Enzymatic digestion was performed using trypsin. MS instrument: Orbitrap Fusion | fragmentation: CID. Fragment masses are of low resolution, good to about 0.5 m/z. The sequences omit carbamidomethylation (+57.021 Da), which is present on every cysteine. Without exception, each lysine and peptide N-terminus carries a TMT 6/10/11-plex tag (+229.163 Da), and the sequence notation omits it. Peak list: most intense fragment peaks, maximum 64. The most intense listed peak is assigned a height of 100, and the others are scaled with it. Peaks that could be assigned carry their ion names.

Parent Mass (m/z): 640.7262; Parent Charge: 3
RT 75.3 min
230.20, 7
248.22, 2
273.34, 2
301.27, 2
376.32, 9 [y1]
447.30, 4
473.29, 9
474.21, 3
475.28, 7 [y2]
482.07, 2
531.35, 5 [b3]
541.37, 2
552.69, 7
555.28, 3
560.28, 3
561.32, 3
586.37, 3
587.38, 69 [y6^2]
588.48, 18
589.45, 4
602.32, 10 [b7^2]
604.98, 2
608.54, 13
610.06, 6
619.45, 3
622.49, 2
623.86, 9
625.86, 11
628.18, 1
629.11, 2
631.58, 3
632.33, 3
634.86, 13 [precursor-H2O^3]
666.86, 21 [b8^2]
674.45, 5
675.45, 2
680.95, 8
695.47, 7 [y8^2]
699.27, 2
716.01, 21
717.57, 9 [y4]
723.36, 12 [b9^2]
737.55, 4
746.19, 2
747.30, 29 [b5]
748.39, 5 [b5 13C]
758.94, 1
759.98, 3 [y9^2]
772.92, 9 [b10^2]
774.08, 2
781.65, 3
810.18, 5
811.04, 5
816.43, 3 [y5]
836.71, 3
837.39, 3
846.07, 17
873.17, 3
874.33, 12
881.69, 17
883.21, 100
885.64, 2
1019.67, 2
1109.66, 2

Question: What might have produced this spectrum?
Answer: ATETDKVEIVK, 99%

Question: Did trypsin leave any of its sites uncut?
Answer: Number missed: 1, directly after K6.

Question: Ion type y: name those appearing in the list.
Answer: y1, y2, y4, y5, y6, y8 and y9.

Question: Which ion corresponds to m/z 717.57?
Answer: m/z 717.57 is identified as y4, representing the last 4 residues (EIVK), charge 1+.